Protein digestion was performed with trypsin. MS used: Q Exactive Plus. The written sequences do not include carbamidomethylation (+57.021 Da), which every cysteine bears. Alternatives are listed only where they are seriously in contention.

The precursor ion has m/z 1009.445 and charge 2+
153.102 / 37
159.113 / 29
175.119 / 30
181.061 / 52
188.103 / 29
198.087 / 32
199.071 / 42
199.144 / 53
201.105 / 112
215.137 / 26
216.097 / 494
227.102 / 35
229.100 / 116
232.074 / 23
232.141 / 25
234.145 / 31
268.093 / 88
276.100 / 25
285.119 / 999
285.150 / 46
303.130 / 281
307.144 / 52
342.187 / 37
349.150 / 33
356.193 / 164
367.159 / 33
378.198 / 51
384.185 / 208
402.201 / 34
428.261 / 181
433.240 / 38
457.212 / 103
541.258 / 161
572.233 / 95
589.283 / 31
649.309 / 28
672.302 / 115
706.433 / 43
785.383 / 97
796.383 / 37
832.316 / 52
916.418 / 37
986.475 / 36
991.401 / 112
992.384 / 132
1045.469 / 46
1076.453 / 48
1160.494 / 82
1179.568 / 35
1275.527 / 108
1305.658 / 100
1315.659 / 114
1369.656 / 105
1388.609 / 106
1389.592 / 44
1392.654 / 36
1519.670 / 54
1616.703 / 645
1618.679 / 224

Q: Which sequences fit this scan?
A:
#1 SQSVPMLDDEMLMYGSSK	0.99

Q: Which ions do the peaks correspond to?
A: a2 at 188.10, b2-H2O at 198.09, b2-NH3 at 199.07, internal PM-CO at 201.11, b2 at 216.10, internal PM at 229.10, y2 at 234.15, b3-H2O at 285.12, b3 at 303.13, internal PML at 342.19, y4 at 378.20, b4-H2O at 384.19, b4 at 402.20, internal PMLD at 457.21, y5 at 541.26, y10-NH3^2 at 572.23, y6 at 672.30, y7 at 785.38, y8 at 916.42, y9 at 1045.47, y10 at 1160.49, y11 at 1275.53, y12 at 1388.61, y14 at 1616.70

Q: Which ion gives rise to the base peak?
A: The ion b3-H2O gives the peak at m/z 285.119; it corresponds to the first 3 residues (SQS), charge 1+ after loss of water.

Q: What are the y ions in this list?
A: y2, y4, y5, y6, y7, y8, y9, y10, y11, y12 and y14.

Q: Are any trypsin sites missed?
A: None were missed.

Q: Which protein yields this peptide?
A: Leucine-rich repeat-containing protein 7 (Lrrc7, Q80TE7), residues 997 to 1014.